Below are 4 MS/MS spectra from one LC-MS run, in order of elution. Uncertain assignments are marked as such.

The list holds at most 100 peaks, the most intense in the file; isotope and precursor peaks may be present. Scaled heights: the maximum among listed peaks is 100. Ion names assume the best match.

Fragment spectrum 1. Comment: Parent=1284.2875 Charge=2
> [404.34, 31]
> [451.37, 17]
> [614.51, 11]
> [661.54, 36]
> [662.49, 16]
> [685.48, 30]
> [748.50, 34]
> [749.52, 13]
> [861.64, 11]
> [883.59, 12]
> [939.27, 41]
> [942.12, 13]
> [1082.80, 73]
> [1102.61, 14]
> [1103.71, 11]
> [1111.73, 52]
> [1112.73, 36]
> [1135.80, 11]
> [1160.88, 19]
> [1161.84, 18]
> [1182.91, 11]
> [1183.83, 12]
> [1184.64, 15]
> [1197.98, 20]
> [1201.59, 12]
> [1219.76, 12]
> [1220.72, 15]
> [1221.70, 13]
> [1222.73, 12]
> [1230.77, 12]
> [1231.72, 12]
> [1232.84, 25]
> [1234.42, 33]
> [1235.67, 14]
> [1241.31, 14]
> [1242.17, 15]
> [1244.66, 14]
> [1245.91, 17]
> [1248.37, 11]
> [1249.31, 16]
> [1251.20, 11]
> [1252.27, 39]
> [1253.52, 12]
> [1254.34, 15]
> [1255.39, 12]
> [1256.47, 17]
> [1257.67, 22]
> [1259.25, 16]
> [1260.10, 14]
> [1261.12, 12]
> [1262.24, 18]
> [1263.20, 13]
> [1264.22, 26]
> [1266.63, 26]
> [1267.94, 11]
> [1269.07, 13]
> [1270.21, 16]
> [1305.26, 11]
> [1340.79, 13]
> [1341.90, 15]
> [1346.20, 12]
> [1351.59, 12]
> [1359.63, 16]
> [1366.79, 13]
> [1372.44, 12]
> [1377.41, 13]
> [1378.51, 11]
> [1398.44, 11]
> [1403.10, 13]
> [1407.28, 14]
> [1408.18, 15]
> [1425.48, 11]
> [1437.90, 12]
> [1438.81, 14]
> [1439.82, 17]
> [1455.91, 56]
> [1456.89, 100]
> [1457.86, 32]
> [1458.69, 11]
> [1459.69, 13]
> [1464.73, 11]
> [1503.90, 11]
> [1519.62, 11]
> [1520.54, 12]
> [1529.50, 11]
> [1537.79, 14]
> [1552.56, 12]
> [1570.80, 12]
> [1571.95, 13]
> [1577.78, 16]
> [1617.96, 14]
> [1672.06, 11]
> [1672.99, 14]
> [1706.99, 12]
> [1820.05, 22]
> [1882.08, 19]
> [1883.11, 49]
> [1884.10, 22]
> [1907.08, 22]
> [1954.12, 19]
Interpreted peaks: [(404.34, "b1+"), (451.37, "y1+"), (614.51, "b3+"), (661.54, "y3+"), (662.49, "y3+ isotope"), (685.48, "b4+"), (748.50, "y4+"), (749.52, "y4+ isotope"), (861.64, "y5+"), (942.12, "y14++"), (1082.80, "y17++"), (1103.71, "y7+"), (1111.73, "b8+"), (1112.73, "b8+ isotope"), (1439.82, "y10-NH3+"), (1456.89, "y10+"), (1457.86, "y10+ isotope"), (1464.73, "b11+"), (1571.95, "y11+"), (1672.99, "y12+"), (1706.99, "b13+"), (1820.05, "b14+"), (1883.11, "y14+"), (1884.10, "y14+ isotope"), (1907.08, "b15+"), (1954.12, "y15+")]
Best hit: [TMTpro]-VPLAPITDPQQLQ[Deamidated]LSPLK[TMTpro] (0.85)
Calculated monoisotopic mass: 2566.5231 Da
Precursor mass error: +14.5 ppm
Observed mass: 2566.560 Da

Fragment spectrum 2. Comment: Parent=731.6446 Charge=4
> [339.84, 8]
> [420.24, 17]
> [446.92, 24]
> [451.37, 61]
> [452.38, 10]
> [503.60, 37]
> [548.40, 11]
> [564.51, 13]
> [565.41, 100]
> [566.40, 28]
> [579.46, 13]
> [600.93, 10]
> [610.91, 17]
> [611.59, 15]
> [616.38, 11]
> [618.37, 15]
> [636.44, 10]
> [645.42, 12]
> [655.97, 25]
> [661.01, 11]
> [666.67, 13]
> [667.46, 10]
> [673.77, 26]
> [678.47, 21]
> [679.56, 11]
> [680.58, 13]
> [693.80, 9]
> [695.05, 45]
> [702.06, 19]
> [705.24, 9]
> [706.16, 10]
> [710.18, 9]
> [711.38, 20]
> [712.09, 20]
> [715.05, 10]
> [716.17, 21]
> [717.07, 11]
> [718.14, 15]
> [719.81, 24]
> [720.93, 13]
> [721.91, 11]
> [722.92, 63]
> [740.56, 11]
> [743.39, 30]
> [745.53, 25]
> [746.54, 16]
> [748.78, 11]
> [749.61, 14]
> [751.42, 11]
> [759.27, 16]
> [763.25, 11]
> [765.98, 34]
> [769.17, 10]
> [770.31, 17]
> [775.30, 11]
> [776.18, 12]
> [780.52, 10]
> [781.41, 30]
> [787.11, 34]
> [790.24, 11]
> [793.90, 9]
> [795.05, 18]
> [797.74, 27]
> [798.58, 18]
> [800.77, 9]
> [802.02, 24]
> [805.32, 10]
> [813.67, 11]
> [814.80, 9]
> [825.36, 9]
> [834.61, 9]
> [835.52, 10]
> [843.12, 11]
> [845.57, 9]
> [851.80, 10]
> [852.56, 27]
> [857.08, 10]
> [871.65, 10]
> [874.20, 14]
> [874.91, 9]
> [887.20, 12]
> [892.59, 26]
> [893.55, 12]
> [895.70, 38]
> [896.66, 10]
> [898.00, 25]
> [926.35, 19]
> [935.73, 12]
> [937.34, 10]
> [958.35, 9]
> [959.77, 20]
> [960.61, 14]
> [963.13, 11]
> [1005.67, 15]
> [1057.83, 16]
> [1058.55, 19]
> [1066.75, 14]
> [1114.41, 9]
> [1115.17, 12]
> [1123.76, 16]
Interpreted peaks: [(451.37, "y1+"), (452.38, "y1+ isotope"), (503.60, "b6++"), (548.40, "y2-NH3+"), (565.41, "y2+"), (566.40, "y2+ isotope"), (616.38, "b3+"), (678.47, "y3+"), (679.56, "y3+ isotope"), (745.53, "b4+"), (751.42, "y10++"), (769.17, "b11++"), (795.05, "y11++"), (892.59, "b5+"), (893.55, "b5+ isotope"), (895.70, "y13++"), (1005.67, "b6+"), (1066.75, "b16++")]
Best hit: [TMTpro]-IVVEFLQSNSDSTYEDLINK[TMTpro] as its M+1 isotope (0.95)
Calculated monoisotopic mass: 2921.5519 Da
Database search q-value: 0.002
Observed mass: 2922.549 Da (M+1 peak)

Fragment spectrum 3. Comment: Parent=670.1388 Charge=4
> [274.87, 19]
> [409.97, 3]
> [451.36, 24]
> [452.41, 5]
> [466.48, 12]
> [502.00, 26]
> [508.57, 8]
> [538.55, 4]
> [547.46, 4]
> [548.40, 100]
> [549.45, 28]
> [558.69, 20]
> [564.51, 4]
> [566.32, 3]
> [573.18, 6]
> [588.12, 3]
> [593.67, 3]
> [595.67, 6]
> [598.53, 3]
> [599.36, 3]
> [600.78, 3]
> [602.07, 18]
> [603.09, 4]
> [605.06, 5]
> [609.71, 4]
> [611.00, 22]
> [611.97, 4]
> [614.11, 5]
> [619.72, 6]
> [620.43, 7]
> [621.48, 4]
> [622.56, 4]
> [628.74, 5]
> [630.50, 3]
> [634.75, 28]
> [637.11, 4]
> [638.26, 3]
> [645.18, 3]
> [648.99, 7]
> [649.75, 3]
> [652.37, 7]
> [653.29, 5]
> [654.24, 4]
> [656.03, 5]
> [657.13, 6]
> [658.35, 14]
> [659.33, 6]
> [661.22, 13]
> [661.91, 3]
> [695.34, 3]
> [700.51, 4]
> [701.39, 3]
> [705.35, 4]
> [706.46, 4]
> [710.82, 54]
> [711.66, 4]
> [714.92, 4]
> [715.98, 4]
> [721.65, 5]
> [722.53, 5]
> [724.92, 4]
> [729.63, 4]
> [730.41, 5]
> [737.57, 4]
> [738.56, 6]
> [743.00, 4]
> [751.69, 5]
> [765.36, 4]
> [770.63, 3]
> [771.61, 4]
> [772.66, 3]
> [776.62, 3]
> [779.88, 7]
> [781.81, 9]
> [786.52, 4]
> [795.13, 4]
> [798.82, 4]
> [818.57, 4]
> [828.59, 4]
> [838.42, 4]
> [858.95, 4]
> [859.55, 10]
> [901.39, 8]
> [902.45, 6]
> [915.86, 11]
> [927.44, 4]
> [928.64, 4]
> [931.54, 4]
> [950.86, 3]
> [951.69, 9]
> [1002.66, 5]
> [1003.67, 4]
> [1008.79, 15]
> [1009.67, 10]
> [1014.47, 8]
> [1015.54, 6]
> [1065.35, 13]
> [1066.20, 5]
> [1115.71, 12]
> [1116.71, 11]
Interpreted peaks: [(274.87, "y2++"), (451.36, "y1+"), (452.41, "y1+ isotope"), (466.48, "b6++"), (502.00, "b7++"), (548.40, "y2+"), (549.45, "y2+ isotope"), (602.07, "b9++"), (705.35, "b4+"), (776.62, "y4+"), (781.81, "y11++"), (818.57, "b5+"), (915.86, "b14++"), (931.54, "b6+"), (1002.66, "b7+"), (1008.79, "b16++"), (1065.35, "b17++"), (1115.71, "b8+")]
Best hit: [TMTpro]-LAESLLALSQQEELADLPK[TMTpro] as its M+1 isotope (0.45); [TMTpro]-LAESLLALSQQ[Deamidated]EELADLPK[TMTpro] (0.30); [TMTpro]-LAESLLALSQ[Deamidated]QEELADLPK[TMTpro] (0.20)
Observed mass: 2676.526 Da (M+1 peak)

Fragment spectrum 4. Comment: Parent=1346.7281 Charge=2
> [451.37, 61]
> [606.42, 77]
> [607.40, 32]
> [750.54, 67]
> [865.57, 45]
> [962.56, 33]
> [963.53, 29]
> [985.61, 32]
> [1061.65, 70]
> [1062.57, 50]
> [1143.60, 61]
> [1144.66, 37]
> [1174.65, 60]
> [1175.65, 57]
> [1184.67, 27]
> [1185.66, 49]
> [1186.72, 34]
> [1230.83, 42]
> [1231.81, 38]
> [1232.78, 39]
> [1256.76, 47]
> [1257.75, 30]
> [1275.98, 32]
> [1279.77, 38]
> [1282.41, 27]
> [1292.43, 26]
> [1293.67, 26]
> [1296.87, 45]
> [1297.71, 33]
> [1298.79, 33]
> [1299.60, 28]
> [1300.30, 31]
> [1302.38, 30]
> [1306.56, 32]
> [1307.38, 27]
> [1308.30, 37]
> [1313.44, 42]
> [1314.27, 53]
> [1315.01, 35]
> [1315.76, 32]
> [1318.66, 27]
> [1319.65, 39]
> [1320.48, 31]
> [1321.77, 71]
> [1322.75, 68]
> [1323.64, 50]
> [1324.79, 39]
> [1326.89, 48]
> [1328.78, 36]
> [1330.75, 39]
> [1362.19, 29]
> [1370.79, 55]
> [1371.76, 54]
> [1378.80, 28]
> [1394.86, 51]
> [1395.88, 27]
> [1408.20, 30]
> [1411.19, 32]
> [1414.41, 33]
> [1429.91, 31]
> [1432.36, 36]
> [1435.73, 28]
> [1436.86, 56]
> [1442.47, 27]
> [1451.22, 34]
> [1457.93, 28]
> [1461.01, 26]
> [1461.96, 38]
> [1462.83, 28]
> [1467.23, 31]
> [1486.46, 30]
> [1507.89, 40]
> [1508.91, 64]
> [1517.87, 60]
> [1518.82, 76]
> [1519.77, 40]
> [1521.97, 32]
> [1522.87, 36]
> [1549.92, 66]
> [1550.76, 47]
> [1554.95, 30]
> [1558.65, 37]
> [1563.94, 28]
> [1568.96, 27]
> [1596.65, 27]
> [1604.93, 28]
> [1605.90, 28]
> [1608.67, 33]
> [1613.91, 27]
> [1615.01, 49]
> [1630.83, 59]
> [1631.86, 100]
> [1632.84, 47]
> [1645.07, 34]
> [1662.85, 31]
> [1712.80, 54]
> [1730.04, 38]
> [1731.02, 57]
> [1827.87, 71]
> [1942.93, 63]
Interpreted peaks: [(451.37, "y1+"), (606.42, "b3+"), (607.40, "b3+ isotope"), (750.54, "y3+"), (865.57, "y4+"), (962.56, "b6+"), (1061.65, "b7+"), (1062.57, "b7+ isotope"), (1143.60, "y6+"), (1144.66, "y6+ isotope"), (1174.65, "b8+"), (1256.76, "y7+"), (1257.75, "y7+ isotope"), (1293.67, "a9+"), (1321.77, "b9+"), (1322.75, "b9+ isotope"), (1371.76, "y8+"), (1436.86, "b10+"), (1518.82, "y9+"), (1519.77, "y9+ isotope"), (1549.92, "b11+"), (1550.76, "b11+ isotope"), (1613.91, "y10-H2O+"), (1631.86, "y10+"), (1632.84, "y10+ isotope"), (1731.02, "y11+"), (1827.87, "b13+"), (1942.93, "b14+")]
Best hit: [TMTpro]-ATEPQMVLFN[Deamidated]LYDDWLK[TMTpro] (0.80); [TMTpro]-ATEPQ[Deamidated]MVLFNLYDDWLK[TMTpro] (0.05)
Observed mass: 2691.442 Da

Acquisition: The analysed material came from Homo sapiens. Proteins were proteolysed with trypsin. Peptides were fragmented with CID and the spectra were recorded on Orbitrap Fusion Lumos. Expect fragment mass errors of up to 0.5 m/z.